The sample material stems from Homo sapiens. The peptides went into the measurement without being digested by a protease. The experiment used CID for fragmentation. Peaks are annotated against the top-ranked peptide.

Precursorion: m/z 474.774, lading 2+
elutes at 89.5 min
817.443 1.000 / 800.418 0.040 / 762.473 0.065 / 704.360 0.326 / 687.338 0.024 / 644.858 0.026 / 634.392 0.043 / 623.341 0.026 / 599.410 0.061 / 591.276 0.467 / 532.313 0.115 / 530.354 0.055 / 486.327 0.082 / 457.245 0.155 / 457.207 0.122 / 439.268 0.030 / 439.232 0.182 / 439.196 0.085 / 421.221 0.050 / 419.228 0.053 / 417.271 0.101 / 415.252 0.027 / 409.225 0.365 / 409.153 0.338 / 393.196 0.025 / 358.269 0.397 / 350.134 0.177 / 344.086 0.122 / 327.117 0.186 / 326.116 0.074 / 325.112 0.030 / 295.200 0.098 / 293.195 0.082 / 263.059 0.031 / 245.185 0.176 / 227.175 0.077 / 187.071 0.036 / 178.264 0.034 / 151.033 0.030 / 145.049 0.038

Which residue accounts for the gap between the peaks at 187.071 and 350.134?
The spacing comes out at 163.063. That corresponds to tyrosine (Y), residue mass 163.063.

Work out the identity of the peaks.
y(2) +LI = 245.185 | y(3) +I = 358.269 | y(4) +Q = 486.327 | y(5) +L = 599.410 | y(6) +Y = 762.473 | b(2) +DA = 187.071 | b(3) +Y = 350.134 | b(5) +LQ = 591.276 | b(6) +I = 704.360 | b(7) +L = 817.443 | y(2)-H2O = 227.175 | b(6)-NH3 = 687.338 | b(7)-NH3 = 800.418

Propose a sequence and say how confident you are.
DAYLQILI (0.99)
Likely co-fragmented peptide: AYAIITALL (2+, m/z 474.79): y(4) = 417.271 | b(4) = 419.228 | y(5) = 530.354 | b(5) = 532.313